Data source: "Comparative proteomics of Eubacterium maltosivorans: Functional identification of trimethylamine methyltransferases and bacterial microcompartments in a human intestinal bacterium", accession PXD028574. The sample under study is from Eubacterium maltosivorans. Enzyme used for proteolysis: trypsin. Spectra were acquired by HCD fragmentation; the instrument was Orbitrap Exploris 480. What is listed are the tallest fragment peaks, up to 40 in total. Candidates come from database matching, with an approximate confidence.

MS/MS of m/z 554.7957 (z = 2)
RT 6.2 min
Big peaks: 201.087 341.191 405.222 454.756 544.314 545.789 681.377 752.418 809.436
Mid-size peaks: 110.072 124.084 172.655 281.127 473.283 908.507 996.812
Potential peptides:
* EAVGAHAANIR: confident, 99%
Mods: none
Calculated monoisotopic mass: 1107.5785 Da
Backbone bonds with an ion: 6 of 10
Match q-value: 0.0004
Protein: Large ribosomal subunit protein uL6 (rplF, A0A4P9C8I4)
Position in protein: 139-149
Protein's organism: Eubacterium maltosivorans
Measured neutral mass: 1107.577 Da
Order not fixed by the main ion series: E1-A2, A8-R11
Labelled peaks: y4 at 473.283; y5 at 544.314; y6 at 681.377; y6^2+ at 341.191; y7 at 752.418; y8 at 809.436; y8^2+ at 405.222; y9 at 908.507; y9^2+ at 454.756; b2 at 201.087; prec-H2O^2+ at 545.789; Imm-H at 110.072